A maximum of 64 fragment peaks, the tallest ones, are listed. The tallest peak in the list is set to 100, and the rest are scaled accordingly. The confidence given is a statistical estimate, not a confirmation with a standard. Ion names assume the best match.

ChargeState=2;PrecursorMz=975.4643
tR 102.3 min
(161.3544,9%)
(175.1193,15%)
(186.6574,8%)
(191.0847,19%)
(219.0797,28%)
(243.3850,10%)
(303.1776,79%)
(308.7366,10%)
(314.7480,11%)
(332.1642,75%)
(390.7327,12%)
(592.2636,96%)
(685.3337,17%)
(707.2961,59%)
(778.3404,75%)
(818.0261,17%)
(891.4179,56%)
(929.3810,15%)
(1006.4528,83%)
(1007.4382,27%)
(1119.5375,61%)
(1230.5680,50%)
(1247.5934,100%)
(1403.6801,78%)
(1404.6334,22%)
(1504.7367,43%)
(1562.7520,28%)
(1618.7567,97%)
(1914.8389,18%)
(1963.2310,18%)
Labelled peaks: y1 175.1193, y3 303.1776, y6 592.2636, y7 707.2961, y8 778.3404, y9 891.4179, y10 1006.4528, y11 1119.5375, y12 1247.5934, y14 1403.6801, y15 1504.7367, y17 1618.7567, b2 219.0797, b3 332.1642, y12-17 1230.5680, b8-18 685.3337, a2 191.0847
Proposed peptide: M[Oxidation]ALGGTGVQLDIADSSDGAR (firm)
PTMs: oxidation on M1
Elemental formula: C78H132N24O32S
Theoretical neutral mass: 1948.9160 Da
Precursor mass error: -1.0 ppm
Share of listed intensity explained: 83%
Bonds covered: 13 of 19
Protein match: Cyclic nucleotide-binding domain-containing protein (Bd3374, Q6MI06)
Residues: 185-204
Organism: Bdellovibrio bacteriovorus
Neutral mass: 1948.914 Da

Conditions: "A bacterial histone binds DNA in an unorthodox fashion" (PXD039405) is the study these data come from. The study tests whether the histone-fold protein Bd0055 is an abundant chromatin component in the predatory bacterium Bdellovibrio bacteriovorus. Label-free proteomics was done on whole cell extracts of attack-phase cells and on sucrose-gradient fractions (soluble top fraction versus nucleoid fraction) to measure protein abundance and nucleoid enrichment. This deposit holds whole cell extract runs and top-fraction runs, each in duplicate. Digestion: trypsin. Acquired with HCD fragmentation.